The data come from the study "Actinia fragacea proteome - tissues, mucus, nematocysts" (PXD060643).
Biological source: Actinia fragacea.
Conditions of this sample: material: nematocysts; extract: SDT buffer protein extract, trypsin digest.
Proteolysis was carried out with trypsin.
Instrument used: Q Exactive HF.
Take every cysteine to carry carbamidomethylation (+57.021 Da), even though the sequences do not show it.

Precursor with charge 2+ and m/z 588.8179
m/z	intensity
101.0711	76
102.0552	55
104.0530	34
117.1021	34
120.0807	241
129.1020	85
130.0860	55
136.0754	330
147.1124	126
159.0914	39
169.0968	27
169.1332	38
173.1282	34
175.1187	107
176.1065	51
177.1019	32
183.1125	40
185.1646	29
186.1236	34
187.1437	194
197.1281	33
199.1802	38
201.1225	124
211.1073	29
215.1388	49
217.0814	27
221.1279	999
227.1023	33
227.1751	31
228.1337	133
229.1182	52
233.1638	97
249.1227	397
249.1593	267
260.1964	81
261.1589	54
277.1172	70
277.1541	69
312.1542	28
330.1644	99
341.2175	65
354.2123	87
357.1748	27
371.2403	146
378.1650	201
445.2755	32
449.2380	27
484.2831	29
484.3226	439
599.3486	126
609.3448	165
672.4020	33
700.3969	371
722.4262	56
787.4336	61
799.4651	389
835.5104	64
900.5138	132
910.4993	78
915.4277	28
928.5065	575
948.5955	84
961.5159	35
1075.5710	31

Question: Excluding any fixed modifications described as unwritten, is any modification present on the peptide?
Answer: No.

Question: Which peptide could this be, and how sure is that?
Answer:
#1 TFEVTDLPVR (99%)

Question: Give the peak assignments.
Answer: 175.1187 -> y1, 371.2403 -> y3, 484.3226 -> y4, 599.3486 -> y5, 700.3969 -> y6, 799.4651 -> y7, 928.5065 -> y8, 1075.5710 -> y9, 249.1227 -> b2, 378.1650 -> b3, 354.2123 -> y3-NH3, 910.4993 -> y8-H2O, 221.1279 -> a2, 169.1332 -> internal PV-CO, 173.1282 -> internal VT-CO, 183.1125 -> internal VT-H2O, 197.1281 -> internal PV, 201.1225 -> internal VT, 211.1073 -> internal EV-H2O, 217.0814 -> internal TD, 229.1182 -> internal EV, 277.1172 -> internal FE, 312.1542 -> internal EVT-H2O, 330.1644 -> internal EVT, 102.0552 -> immonium E, 120.0807 -> immonium F

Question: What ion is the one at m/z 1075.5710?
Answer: m/z 1075.5710 corresponds to y9, i.e. the last 9 residues (FEVTDLPVR), charge 1+.

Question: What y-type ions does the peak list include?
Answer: y1, y3, y4, y5, y6, y7, y8 and y9.

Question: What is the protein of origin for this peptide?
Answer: Coatomer subunit beta' (LOC116298777, A0A6P8I3Q1, Actinia tenebrosa), residues 52 to 61.

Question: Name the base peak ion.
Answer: Ion a2 is the peak at m/z 221.1279: the first 2 residues (TF), charge 1+, minus CO.